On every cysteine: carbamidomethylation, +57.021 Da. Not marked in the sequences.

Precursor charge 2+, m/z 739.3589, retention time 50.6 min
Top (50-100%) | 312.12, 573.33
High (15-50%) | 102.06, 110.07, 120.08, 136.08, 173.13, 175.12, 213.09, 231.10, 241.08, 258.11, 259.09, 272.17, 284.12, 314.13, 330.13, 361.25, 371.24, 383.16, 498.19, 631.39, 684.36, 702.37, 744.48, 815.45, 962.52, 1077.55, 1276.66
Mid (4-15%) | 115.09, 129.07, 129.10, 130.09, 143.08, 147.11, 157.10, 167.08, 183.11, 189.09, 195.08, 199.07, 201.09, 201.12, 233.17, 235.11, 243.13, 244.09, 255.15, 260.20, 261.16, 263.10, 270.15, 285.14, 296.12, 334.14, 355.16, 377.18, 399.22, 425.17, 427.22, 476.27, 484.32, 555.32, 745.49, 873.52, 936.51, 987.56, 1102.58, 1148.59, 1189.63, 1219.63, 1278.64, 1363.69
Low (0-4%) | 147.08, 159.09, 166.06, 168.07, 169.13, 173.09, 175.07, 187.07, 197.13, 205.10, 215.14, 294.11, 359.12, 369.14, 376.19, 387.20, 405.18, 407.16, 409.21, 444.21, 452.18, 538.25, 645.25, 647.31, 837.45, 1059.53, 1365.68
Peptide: EEAADFLEPDTLK 99%
Monoisotopic mass: 1476.6984 Da
Precursor mass error: +3.3 ppm
Matched intensity: 63%
Bond coverage: 11 of 12
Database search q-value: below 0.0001
Measured neutral mass: 1476.703 Da
Stretches of unproven order: none
Ion assignments:
102.06 a(1)
115.09 internal AA-CO
120.08 immonium F
129.10 y(1)-H2O
130.09 y(1)-NH3
143.08 internal AA
147.11 y(1)
173.09 internal EA-CO
187.07 internal AD
197.13 internal TL-H2O
201.09 internal EA
213.09 internal PD
215.14 internal TL
231.10 a(2)
233.17 internal FL-CO
235.11 internal DF-CO
241.08 b(2)-H2O
243.13 internal LE
258.11 internal AAD
259.09 b(2)
260.20 y(2)
261.16 internal FL
263.10 internal DF
296.12 internal PDT-H2O
312.12 b(3)-H2O
314.13 internal PDT
330.13 b(3)
334.14 internal ADF
361.25 y(3)
376.19 internal DFL
383.16 b(4)-H2O
399.22 y(7)-H2O++
405.18 internal AADF
427.22 internal PDTL
476.27 y(4)
498.19 b(5)-H2O
555.32 y(5)-H2O
573.33 y(5)
645.25 b(6)-H2O
684.36 y(6)-H2O
702.37 y(6)
815.45 y(7)
962.52 y(8)
1077.55 y(9)
1148.59 y(10)
1219.63 y(11)
Further peaks fit a co-eluting peptide: ISSSDNEIFLVPR, charge 2, m/z 738.89; its peaks: y(1) 175.12, b(2) 201.12, y(2) 272.17, y(3) 371.24, y(4) 484.32, y(5) 631.39, y(6) 744.48, y(7) 873.52, y(8) 987.56, y(9) 1102.58, y(10) 1189.63, y(11) 1276.66, y(12) 1363.69

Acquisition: Digestion enzyme: trypsin. The experiment used HCD for fragmentation.